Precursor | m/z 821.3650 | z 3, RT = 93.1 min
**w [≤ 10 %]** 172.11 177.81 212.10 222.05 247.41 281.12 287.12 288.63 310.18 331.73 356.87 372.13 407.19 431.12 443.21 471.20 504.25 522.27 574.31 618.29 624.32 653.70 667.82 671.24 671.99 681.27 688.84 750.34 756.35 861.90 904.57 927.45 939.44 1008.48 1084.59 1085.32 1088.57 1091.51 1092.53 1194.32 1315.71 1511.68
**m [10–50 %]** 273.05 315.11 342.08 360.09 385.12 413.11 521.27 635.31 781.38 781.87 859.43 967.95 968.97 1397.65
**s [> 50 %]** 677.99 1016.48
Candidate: C(pyrocam)ESAPGC(cam)GVWQRPMIDNPNYK (75%)
Assignments: 1016.48 y17^2, 342.08 b3-H2O, 967.95 y16^2, 360.09 b3, 859.43 y14^2, 521.27 y4, 635.31 y5, 413.11 b4-H2O, 781.38 y12^2, 315.11 PGC(cam) internal, 273.05 b2, 939.44 y15^2, 212.10 NP internal, 1091.51 y9, 431.12 b4, 372.13 PGC(cam)G internal, 310.18 y2, 624.32 y10^2, 750.34 y6, 407.19 y3-NH3, 471.20 PGC(cam)GV internal, 618.29 y5-NH3, 504.25 y4-NH3

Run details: Sample organism: Mus musculus. Digestion: trypsin. Instrument: Q Exactive (fragmentation by HCD).